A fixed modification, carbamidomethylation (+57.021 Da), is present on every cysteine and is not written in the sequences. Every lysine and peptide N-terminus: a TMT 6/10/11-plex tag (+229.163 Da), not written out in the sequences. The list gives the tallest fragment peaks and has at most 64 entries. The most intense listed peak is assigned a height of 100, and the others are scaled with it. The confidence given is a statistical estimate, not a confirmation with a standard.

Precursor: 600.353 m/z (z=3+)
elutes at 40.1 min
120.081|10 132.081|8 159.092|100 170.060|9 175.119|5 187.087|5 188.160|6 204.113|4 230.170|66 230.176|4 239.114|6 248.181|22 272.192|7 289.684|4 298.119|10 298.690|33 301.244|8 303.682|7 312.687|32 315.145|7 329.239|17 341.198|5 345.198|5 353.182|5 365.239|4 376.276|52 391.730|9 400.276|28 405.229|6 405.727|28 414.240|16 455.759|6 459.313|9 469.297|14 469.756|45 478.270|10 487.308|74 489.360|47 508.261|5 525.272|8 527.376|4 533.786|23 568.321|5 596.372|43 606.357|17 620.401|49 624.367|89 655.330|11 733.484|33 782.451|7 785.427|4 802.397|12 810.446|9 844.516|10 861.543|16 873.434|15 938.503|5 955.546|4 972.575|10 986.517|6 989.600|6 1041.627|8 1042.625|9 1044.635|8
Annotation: imm. W 159.09 | tag ion 230.17 | a1 301.24 | b4-H2O++ 303.68 | b4++ 312.69 | int WQ 315.15 | b1 329.24 | y1 376.28 | b2 400.28 | b5++ 405.73 | a3 459.31 | b3-H2O 469.30 | b6++ 469.76 | b3 487.31 | y2 489.36 | b7-NH3++ 525.27 | b7++ 533.79 | a4 596.37 | b4-H2O 606.36 | y3 620.40 | b4 624.37 | y4 733.48 | a5 782.45 | b5 810.45 | y5-NH3 844.52 | y5 861.54 | b6 938.50 | y6-NH3 972.58 | y6 989.60
Putative IDs:
* VASHWQQLMLK: secure
Calculated monoisotopic mass: 1798.0329 Da | Intensity explained: 75% | Backbone bonds with an ion: 10 of 10 | Protein: Triple functional domain protein (Trio, F1M0Z1) | Species: Rattus norvegicus | Neutral mass: 1798.037 Da | Order not shown by the fragments: none

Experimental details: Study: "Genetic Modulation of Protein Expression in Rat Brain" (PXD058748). Species of origin: Rattus norvegicus. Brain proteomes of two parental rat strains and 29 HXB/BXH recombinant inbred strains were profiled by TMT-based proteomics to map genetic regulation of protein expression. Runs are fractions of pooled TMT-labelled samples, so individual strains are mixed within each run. Conditions of this sample: material: whole brain. Cleaved with trypsin. MS/MS on Orbitrap Fusion, fragmentation by HCD.